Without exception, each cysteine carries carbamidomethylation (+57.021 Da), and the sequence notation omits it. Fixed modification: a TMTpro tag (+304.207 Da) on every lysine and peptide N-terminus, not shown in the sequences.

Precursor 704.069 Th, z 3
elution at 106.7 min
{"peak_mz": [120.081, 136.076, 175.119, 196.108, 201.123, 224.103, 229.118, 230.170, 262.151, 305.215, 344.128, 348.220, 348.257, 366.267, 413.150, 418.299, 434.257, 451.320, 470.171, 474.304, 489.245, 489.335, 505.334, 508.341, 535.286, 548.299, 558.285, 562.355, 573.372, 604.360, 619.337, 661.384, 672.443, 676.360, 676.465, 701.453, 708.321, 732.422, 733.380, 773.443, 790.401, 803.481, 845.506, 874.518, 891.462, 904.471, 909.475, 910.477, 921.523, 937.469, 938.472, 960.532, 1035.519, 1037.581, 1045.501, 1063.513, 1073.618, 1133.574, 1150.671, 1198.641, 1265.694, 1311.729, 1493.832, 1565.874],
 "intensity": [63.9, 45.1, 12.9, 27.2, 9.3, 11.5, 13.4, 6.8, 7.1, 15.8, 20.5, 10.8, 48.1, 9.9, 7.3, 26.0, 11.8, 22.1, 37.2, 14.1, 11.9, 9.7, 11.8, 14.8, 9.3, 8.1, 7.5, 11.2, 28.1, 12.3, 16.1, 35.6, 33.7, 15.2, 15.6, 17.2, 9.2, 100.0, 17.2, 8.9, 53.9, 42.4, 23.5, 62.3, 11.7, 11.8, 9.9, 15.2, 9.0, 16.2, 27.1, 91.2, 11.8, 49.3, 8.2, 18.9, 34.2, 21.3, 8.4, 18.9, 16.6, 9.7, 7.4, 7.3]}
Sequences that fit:
#1 LADGAIDLYAMVVVLSR (prob. 99%)
Mods: only the fixed ones | Calculated mass: 2109.1829 Da | Bonds covered: 15 of 16 | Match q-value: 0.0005 | Source protein: Very long-chain specific acyl-CoA dehydrogenase, mitochondrial (Acadvl, P45953) | Protein positions: 568-584 | Residues whose order the peaks leave open: V14-L15
Marked peaks: imm(Y) at 136.08 | y1 at 175.12 | int. LS at 201.12 | int. ID at 229.12 | y2 at 262.15 | cleaved tag at 305.22 | b1 at 418.30 | y4 at 474.30 | b2 at 489.34 | y5 at 573.37 | b3 at 604.36 | b4 at 661.38 | y6 at 672.44 | b5 at 732.42 | y7 at 803.48 | b6 at 845.51 | y8 at 874.52 | b7 at 960.53 | y9 at 1037.58 | b8 at 1073.62 | y10 at 1150.67 | y11 at 1265.69

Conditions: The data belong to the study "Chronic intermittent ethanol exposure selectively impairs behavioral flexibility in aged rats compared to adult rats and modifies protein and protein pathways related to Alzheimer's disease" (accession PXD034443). The sample comes from Rattus norvegicus. Sample details: material: hippocampus; time: aged (70 weeks old at start); tmt mix: ethanol gavage and water gavage rats; fraction: 5. The sample was digested using trypsin. Spectrometer: Q Exactive HF.